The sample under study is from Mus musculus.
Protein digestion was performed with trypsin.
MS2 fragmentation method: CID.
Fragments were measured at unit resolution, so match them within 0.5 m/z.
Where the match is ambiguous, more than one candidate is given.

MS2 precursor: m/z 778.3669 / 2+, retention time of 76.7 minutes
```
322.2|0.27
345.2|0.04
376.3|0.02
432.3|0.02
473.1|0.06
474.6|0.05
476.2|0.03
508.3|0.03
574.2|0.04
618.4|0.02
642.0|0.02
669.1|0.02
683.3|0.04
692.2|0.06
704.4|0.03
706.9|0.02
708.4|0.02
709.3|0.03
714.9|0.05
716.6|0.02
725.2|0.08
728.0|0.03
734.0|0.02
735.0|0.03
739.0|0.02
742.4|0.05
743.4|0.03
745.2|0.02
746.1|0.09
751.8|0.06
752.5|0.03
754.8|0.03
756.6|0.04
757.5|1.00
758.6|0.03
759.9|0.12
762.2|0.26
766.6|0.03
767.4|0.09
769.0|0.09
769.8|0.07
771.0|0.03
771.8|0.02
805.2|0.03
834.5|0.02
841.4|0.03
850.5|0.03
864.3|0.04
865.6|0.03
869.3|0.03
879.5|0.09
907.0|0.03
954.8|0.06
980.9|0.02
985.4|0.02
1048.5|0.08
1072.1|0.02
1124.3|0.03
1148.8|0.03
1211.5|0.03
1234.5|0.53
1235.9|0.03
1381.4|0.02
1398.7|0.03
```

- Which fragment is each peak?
  1234.5 is b9, 322.2 is y2, 769.0 is precursor-H2O 2+, 1048.5 is b7, 692.2 is b4, 864.3 is y7, 345.2 is b1, 1211.5 is y10, 508.3 is y4, 1124.3 is y9, 432.3 is b2

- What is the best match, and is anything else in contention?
  [+229.1629]-DSMEINEADFR (prob. 99%)

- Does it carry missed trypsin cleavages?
  Zero missed sites.

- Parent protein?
  Brefeldin A-inhibited guanine nucleotide-exchange protein 3 (Arfgef3, Q3UGY8), residues 470 to 480.

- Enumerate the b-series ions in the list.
  b1, b2, b4, b7 and b9.

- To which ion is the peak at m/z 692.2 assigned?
  Identity of m/z 692.2: b4 - the first 4 residues (DSME), charge 1+.